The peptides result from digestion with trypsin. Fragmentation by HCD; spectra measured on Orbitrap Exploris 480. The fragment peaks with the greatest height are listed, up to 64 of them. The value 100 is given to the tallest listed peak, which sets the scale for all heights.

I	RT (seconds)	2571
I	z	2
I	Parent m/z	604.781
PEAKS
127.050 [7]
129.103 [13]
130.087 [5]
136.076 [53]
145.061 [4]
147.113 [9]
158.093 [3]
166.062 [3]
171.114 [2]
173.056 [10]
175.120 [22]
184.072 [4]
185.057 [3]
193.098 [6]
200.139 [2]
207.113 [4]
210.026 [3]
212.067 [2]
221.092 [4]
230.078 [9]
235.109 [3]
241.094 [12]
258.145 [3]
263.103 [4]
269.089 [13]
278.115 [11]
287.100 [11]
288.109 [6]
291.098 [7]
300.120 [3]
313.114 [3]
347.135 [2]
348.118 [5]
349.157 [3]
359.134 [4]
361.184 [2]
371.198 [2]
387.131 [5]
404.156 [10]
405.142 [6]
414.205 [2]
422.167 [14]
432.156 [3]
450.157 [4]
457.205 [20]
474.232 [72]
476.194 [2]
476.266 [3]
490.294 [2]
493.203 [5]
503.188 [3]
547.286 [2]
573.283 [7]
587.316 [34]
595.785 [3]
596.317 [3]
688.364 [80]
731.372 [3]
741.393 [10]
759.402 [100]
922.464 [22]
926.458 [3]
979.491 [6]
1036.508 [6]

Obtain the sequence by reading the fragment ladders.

Neutral mass 1207.547 Da (precursor m/z 604.781, 2+).

In the y series, reading runs from the C-terminus and begins at water plus a proton (19.018):
y1 175.120: +156.102 = R
y ion 361.184: +186.064 = possibly W, or A + D, or E + G (order not shown)
y ion 474.232: +113.048 = P(+15.99)
y ion 587.316: +113.084 = L/I
y ion 688.364: +101.048 = T
y ion 759.402: +71.038 = A
y ion 922.464: +163.062 = Y
y ion 979.491: +57.027 = G
y ion 1036.508: +57.017 = G
Remainder from the last y ion to MH+: 172.05 = possibly D + G (order not shown)

Stepping through the b ions from the N-terminus, beginning from a proton (1.007):
b2 173.056: +172.049 = possibly D + G (order not shown)
b3 230.078: +57.022 = G
b4 287.100: +57.022 = G

Partial sequence: [172.049 Da]GGYATLP[Oxidation][186.064 Da]R. Leu and Ile weigh the same, so both are written L.

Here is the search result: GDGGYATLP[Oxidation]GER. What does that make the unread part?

172.049: GD, 172.048 by calculation
186.064: GE, 186.064 by calculation
The whole peptide comes to 1207.547 Da, against 1207.547 measured.

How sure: probable, 90%
Fragment matches: 136.08 is immonium Y; 145.06 is a2; 158.09 is y1-NH3; 173.06 is b2; 175.12 is y1; 193.10 is internal GY-CO; 207.11 is internal YA-CO; 212.07 is b3-H2O; 221.09 is internal GY; 230.08 is b3; 235.11 is internal YA; 269.09 is b4-H2O; 278.12 is internal GGY; 287.10 is b4; 300.12 is internal P[Oxidation]GE; 361.18 is y3; 371.20 is y7-H2O 2+; 432.16 is b5-H2O; 457.21 is y4-NH3; 474.23 is y4; 503.19 is b6-H2O; 587.32 is y5; 688.36 is y6; 741.39 is y7-H2O; 759.40 is y7; 922.46 is y8; 979.49 is y9; 1036.51 is y10